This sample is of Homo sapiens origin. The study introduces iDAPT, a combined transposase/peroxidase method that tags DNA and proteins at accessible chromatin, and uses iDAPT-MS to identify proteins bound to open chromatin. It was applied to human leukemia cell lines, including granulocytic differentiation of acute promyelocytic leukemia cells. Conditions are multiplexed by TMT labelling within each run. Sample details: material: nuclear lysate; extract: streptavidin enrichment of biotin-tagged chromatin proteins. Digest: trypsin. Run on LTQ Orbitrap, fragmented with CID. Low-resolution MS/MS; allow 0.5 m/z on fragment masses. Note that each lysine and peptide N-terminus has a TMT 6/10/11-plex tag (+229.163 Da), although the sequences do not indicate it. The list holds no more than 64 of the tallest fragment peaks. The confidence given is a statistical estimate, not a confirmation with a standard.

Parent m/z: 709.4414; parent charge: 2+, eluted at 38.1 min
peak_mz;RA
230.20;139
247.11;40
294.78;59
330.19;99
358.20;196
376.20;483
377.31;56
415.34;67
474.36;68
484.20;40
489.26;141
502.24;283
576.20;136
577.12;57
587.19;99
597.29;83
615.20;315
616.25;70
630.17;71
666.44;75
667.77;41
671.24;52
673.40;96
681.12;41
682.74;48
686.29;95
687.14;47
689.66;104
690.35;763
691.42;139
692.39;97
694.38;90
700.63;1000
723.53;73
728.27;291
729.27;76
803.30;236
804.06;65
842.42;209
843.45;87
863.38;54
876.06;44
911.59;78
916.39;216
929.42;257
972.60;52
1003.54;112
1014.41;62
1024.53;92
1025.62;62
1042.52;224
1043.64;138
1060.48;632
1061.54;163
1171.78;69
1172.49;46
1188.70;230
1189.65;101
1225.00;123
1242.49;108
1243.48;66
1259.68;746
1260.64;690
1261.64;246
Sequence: QGSLINSLK [confident, 99%]
Modifications: only the fixed ones | Chemical formula: C57[13C]8H114N14[15N]2O18 | Theoretical neutral mass: 1416.8706 Da | Precursor error: -1.7 ppm | Bonds covered: 8 of 8 | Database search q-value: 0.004 | Protein match: Nuclear pore complex protein Nup214 (NUP214, P35658) | Measured neutral mass: 1416.868 Da | Order taken from the database: none
Annotated peaks: 700.63 parent-H2O^2; 690.35 y4; 1060.48 y8; 376.20 y1; 615.20 b4; 728.27 b5; 502.24 b3; 929.42 b7; 803.30 y5; 1042.52 b8; 916.39 y6; 842.42 b6; 358.20 b1 or y1-H2O; 1061.54 y8 M+1; 489.26 y2; 691.42 y4 M+1; 1043.64 b8 M+1; 576.20 y3; 1003.54 y7; 330.19 a1; 673.40 y4-NH3; 1024.53 b8-H2O; 843.45 b6 M+1; 597.29 b4-H2O; 911.59 b7-H2O; 729.27 b5 M+1; 616.25 b4 M+1; 474.36 a3; 415.34 b2; 577.12 y3 M+1; 377.31 y1 M+1; 484.20 b3-H2O